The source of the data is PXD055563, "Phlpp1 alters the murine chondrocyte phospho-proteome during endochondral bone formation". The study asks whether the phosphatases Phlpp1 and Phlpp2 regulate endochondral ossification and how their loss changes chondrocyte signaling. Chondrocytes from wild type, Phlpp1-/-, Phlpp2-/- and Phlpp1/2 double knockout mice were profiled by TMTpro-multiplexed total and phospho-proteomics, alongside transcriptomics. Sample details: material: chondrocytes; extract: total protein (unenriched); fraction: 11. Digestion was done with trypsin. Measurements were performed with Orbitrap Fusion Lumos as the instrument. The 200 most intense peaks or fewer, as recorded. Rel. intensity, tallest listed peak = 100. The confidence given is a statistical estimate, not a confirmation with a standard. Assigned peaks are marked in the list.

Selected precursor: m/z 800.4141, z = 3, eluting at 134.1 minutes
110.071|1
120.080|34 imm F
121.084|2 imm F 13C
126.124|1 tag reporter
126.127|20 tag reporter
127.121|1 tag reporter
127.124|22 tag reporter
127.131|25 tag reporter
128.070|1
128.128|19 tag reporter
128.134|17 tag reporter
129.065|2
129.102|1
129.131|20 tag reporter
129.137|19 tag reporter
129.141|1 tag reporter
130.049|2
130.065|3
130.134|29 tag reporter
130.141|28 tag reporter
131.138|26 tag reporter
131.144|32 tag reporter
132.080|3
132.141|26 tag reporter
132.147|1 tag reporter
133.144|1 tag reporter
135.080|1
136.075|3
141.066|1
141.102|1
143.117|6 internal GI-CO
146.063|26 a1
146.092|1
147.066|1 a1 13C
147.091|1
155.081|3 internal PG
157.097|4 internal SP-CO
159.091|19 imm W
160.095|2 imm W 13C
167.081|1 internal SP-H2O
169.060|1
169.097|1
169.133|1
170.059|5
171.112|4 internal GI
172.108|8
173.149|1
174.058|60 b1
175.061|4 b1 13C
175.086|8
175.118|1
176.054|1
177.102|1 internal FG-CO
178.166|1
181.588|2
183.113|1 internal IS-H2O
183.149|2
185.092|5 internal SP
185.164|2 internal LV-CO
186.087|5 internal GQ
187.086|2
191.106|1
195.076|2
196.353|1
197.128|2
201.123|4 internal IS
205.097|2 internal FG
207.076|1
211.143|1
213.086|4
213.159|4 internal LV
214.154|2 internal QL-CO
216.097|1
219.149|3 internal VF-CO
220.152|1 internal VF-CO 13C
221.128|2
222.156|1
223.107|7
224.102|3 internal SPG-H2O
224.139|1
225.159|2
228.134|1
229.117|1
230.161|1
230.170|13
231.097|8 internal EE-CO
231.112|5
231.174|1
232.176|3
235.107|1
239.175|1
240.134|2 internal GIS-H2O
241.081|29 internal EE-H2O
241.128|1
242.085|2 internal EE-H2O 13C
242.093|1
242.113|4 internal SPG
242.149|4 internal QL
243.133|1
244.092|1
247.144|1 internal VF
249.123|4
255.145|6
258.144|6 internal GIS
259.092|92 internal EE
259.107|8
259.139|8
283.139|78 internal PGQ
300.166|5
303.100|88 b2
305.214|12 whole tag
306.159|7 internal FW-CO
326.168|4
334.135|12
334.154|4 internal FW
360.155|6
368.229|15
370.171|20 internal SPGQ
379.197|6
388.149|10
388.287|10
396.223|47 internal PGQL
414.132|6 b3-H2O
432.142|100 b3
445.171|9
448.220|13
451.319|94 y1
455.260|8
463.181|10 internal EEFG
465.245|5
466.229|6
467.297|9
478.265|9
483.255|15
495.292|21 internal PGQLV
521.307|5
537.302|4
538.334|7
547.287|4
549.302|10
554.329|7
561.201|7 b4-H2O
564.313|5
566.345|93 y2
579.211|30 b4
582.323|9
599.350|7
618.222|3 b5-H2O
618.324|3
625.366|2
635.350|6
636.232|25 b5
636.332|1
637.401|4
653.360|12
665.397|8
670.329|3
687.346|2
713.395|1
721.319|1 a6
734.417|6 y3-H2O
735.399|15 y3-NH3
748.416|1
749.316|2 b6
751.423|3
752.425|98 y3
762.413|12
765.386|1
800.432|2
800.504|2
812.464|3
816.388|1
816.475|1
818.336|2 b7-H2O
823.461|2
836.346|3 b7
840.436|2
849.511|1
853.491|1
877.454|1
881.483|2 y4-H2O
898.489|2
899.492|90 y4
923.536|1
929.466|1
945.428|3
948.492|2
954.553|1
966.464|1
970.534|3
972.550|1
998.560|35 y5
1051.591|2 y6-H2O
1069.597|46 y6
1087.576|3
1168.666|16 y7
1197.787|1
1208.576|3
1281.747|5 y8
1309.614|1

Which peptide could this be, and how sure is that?
[Acetyl]-MEEFGISPGQLVAVFWDK[TMTpro] (prob. 0.99)

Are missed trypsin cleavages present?
Missed sites: 0.

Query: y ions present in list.
y1, y2, y3, y4, y5, y6, y7 and y8.

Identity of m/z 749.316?
Assignment for m/z 749.316: b6, i.e. the first 6 residues (MEEFGI), charge 1+.